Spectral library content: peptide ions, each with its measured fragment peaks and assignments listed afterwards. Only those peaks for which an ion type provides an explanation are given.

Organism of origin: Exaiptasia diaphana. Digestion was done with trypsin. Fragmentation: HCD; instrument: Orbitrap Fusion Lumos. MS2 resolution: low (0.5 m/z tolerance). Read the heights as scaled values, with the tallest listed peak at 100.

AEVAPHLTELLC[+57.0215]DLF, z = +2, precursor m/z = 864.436
120.1 / 13 imm. F
166.1 / 7 y1
173.0 / 12 a2
201.2 / 50 b2
279.2 / 13 y2
300.2 / 19 b3
343.3 / 6 a4
371.2 / 8 b4
531.3 / 9 b10^2
587.9 / 7 b11^2
605.4 / 10 b6
690.4 / 6 a7
718.5 / 22 b7
719.4 / 7 b7 M+1
762.5 / 9 y6-H2O
819.5 / 12 b8
820.4 / 6 b8 M+1
930.5 / 9 b9-H2O
948.5 / 32 b9
949.6 / 17 b9 M+1
1033.6 / 12 a10
1061.6 / 100 b10
1062.6 / 35 b10 M+1
1146.7 / 7 a11
1174.7 / 54 b11
1175.7 / 31 b11 M+1
1449.8 / 21 b13
1450.7 / 10 b13 M+1
Reliability: very high, 99%

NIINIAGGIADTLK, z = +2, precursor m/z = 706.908
129.1 / 24 y1-H2O
147.1 / 12 y1
200.2 / 100 a2
228.2 / 82 b2
243.2 / 10 y2-NH3
341.2 / 35 b3
361.3 / 14 y3
455.3 / 21 b4
476.3 / 13 y4
547.3 / 17 y5
568.4 / 15 b5
717.5 / 14 y7
774.5 / 44 y8
775.5 / 23 y8 M+1
845.5 / 78 y9
846.5 / 26 y9 M+1
958.6 / 23 y10
959.5 / 11 y10 M+1
1072.7 / 56 y11
1073.6 / 28 y11 M+1
1185.7 / 36 y12
1186.7 / 17 y12 M+1
Reliability: very high, 99%